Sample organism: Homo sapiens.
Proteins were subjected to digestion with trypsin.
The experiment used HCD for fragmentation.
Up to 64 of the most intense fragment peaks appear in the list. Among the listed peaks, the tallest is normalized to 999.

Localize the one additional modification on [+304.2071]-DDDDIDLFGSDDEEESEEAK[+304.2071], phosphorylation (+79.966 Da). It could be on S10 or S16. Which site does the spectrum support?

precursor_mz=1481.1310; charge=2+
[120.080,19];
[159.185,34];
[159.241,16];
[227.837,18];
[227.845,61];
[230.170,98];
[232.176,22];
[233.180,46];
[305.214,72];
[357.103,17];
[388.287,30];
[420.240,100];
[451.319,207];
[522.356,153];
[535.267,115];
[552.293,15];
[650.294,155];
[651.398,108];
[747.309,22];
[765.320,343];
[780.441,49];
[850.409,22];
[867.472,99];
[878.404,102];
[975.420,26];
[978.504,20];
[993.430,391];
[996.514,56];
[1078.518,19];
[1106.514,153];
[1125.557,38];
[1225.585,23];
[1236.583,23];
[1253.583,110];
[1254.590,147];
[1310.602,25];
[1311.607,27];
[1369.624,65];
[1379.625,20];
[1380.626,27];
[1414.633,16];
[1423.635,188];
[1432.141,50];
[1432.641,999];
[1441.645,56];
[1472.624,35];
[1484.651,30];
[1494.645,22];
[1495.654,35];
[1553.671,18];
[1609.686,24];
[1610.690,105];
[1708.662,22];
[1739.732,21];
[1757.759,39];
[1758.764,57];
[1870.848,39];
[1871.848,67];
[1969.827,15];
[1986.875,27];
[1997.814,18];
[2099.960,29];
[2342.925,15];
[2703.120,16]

The peptide is [+304.2071]-DDDDIDLFGS[+79.9663]DDEEESEEAK[+304.2071]; the site is S10. ion(s): y5 at 867.472, y8 at 1254.590 and y9 at 1369.624 | fits: S10 | does not fit: S16.

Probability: 99%
Interpreted peaks:
451.319  y1
522.356  y2
651.398  y3
780.441  y4
867.472  y5
996.514  y6
1125.557  y7
1254.590  y8
1369.624  y9
1484.651  y10
1708.662  y12
420.240  b1
535.267  b2
650.294  b3
765.320  b4
878.404  b5
993.430  b6
1106.514  b7
1253.583  b8
1310.602  b9
978.504  y6-H2O
1236.583  y8-H2O
1553.671  y11-H3PO4
1610.690  y12-H3PO4
1757.759  y13-H3PO4
1870.848  y14-H3PO4
747.309  b4-H2O
975.420  b6-H2O
1379.625  b10-H3PO4
1494.645  b11-H3PO4
1609.686  b12-H3PO4
850.409  a5
1078.518  a7
1225.585  a8
1432.141  precursor-H3PO4++
1472.624  precursor-NH3++
120.080  Imm-F
305.214  intact tag
1311.607  b9 13C
1380.626  b10-H3PO4 13C
1495.654  b11-H3PO4 13C
1758.764  y13-H3PO4 13C
1871.848  y14-H3PO4 13C